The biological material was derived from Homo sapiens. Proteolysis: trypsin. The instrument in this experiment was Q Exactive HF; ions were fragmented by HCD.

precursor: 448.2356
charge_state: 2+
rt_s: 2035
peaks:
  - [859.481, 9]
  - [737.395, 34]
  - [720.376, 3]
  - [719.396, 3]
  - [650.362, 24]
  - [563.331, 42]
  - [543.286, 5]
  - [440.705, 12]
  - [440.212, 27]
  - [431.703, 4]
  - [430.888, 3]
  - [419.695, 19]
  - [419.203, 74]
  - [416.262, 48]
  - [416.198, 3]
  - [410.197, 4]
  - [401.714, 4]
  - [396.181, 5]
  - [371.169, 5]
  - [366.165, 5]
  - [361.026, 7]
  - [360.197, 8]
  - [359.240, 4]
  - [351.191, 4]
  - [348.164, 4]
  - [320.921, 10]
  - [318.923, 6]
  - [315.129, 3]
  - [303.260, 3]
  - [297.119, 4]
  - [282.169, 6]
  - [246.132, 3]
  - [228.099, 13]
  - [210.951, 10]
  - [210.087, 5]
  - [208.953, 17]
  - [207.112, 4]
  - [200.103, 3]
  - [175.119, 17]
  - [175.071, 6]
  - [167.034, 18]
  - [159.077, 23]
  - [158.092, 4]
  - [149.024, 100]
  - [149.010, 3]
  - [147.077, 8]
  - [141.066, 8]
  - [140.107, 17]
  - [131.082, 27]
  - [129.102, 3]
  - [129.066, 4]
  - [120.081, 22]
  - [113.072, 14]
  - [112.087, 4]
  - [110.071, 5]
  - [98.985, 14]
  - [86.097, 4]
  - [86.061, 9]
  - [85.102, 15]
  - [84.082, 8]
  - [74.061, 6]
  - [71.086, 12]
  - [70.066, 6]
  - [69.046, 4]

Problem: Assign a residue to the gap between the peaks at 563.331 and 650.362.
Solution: The observed gap, 87.031, agrees with the residue mass of serine (S), 87.032.

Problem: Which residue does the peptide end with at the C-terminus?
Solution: R (arginine).

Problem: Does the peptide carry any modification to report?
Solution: Yes, namely propionylation on K7.

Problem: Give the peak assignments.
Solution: 175.119 y(1) +R, 359.240 y(2) +K(prop), 416.262 y(3) +G, 563.331 y(4) +F, 282.169 y(4)^2, 650.362 y(5) +S, 737.395 y(6) +S, 159.077 b(2) +GT, 158.092 y(1)-NH3, 720.376 y(6)-NH3, 360.197 y(6)-H2O^2, 141.066 b(2)-H2O, 228.099 b(3)-H2O, 315.129 b(4)-H2O, 131.082 a(2), 74.061 imm T, 112.087 imm R-NH3, 120.081 imm F

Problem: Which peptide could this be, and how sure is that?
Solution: GTSSFGK(prop)R
P(correct): 90%
Could also be: nothing close

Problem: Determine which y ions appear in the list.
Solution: y1, y2, y3, y4, y5 and y6.

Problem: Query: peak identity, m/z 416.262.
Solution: m/z 416.262 is identified as y(3), representing the last 3 residues (GKR), charge 1+.

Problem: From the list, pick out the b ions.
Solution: b2.